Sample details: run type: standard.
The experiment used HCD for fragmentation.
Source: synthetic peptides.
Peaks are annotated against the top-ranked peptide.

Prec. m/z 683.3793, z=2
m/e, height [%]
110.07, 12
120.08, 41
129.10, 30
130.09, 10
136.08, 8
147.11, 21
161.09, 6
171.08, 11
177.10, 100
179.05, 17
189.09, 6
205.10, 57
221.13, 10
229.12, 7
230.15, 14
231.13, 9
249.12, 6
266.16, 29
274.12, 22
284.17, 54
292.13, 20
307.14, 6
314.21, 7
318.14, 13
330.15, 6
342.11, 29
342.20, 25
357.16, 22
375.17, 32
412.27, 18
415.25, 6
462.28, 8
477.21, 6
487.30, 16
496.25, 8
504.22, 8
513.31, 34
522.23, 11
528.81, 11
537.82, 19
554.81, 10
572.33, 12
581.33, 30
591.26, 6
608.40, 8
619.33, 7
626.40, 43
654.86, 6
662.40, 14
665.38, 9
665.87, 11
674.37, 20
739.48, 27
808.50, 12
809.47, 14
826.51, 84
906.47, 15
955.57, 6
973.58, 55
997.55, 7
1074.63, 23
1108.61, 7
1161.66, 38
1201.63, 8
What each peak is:
y1+ 147.11
y2+ 284.17
y3+ 412.27
y4+ 513.31
y5+ 626.40
y6+ 739.48
y7+ 826.51
y8+ 973.58
y8++ 487.30
y9+ 1074.63
y9++ 537.82
y10+ 1161.66
y10++ 581.33
y11++ 654.86
b2+ 205.10
b3+ 292.13
y1-H2O+ 129.10
y1-NH3+ 130.09
y2-H2O+ 266.16
y7-H2O+ 808.50
y8-H2O+ 955.57
y9-H2O++ 528.81
y10-H2O++ 572.33
b3-H2O+ 274.12
b4-H2O+ 375.17
b5-H2O+ 522.23
b11-H2O+ 1201.63
a2+ 177.10
precursor-H2O++ 674.37
int. ST-CO 161.09
int. ST-H2O 171.08
int. ST 189.09
int. TF-CO 221.13
int. TK 230.15
int. TF 249.12
int. SIL 314.21
int. SILT 415.25
immonium H 110.07
immonium F 120.08
Matches:
1. GFSTFSILTKHK 99%
Neutral mass: 1364.744 Da